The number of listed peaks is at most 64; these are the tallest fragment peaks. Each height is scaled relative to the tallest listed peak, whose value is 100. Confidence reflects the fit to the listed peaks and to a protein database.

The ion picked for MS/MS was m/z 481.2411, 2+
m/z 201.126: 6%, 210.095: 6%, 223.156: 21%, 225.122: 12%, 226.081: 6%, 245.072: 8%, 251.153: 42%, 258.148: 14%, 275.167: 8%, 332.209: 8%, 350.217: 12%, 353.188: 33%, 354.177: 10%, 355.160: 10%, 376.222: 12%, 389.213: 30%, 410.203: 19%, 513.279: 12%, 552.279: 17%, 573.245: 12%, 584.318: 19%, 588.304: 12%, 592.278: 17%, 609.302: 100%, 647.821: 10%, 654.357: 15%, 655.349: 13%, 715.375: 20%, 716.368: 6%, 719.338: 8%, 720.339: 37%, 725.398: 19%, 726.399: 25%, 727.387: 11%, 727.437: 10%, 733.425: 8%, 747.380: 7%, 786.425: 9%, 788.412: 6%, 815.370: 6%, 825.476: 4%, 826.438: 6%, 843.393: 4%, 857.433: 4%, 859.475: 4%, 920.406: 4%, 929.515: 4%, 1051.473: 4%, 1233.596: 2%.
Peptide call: [Gln->pyro-Glu]-QLQGYNQK (99%)
Formula: C42H64N12O14; Mass error: +1.2 ppm; Matched intensity: 42%; Bond coverage: 6 of 7; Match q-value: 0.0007; Measured neutral mass: 960.468 Da; Order not shown by the fragments: Q1-L2
Peak annotations: y2 = 275.17, y3 = 389.21, y4 = 552.28, y5 = 609.30, b2 = 225.12, b3 = 353.19, b4 = 410.20, b7 = 815.37, y2-17 = 258.15, y5-17 = 592.28, y6-17 = 720.34

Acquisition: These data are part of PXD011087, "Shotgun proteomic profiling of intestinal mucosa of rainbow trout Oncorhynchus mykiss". The sample was taken from Oncorhynchus mykiss. Sample conditions: material: posterior intestinal mucosa; treatment: Yersinia ruckeri biotype 1 (CSF007-82) bath exposure; time: 3 days post exposure; extract: FASP tryptic digest. The peptides come from proteins digested with trypsin. The experiment used TripleTOF 5600 as its mass spectrometer.